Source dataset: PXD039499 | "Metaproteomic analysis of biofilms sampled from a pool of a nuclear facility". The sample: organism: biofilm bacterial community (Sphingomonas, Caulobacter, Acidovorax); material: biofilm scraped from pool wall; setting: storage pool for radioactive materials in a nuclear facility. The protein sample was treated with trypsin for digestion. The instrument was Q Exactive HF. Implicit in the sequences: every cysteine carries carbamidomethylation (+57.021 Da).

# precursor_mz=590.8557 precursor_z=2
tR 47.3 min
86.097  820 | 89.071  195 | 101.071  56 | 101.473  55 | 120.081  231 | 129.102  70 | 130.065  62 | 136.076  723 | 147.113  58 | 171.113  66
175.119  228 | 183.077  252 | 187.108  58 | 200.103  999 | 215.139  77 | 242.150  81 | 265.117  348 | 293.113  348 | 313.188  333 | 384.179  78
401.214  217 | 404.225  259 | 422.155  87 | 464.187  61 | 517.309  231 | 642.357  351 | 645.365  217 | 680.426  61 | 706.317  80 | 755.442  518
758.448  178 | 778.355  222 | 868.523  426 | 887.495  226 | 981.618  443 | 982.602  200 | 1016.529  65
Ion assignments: imm(L/I) = 86.097, imm(Q) = 101.071, y1 = 175.119, b2-NH3 = 183.077, b2 = 200.103, int QI = 242.150, b3 = 313.188, y3 = 401.214, y5 = 642.357, y6 = 755.442, y7 = 868.523, y8 = 981.618
Rank 1: AQILIQIPER [99%]
Modified residues: none; Monoisotopic mass: 1179.6976 Da; Neutral mass: 1179.697 Da
Apparently also in the isolation window: YEELQITAGR [z=2] - b2 = 293.113, y4 = 404.225, b3 = 422.155, y5 = 517.309, y6 = 645.365, y7 = 758.448, y8 = 887.495